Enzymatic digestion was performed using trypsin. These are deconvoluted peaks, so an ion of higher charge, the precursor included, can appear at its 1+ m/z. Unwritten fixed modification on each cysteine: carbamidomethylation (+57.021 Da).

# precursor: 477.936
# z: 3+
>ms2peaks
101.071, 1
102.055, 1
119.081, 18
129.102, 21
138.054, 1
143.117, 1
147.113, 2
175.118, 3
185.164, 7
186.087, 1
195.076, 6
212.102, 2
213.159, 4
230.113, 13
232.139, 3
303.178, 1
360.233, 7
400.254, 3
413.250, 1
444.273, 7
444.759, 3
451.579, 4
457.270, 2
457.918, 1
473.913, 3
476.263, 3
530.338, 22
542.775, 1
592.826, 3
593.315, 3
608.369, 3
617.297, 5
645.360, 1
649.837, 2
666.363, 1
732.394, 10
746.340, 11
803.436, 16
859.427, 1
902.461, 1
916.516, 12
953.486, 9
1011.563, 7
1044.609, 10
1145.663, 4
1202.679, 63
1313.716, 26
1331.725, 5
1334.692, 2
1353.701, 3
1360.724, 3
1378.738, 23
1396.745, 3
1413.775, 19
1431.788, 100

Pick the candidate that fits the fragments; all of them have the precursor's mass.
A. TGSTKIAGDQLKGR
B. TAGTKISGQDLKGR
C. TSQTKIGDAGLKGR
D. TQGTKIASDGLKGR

D

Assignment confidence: near certain
Assignments: 101.07: Imm-Q, 175.12: y1, 212.10: b2-H2O, 230.11: b2, 232.14: y2, 360.23: y3, 400.25: int(GTKI), 530.34: y5, 645.36: y6, 732.39: y7, 803.44: y8, 902.46: b9, 916.52: y9, 1044.61: y10, 1145.66: y11, 1202.68: y12, 1313.72: y13-NH3, 1431.79: precursor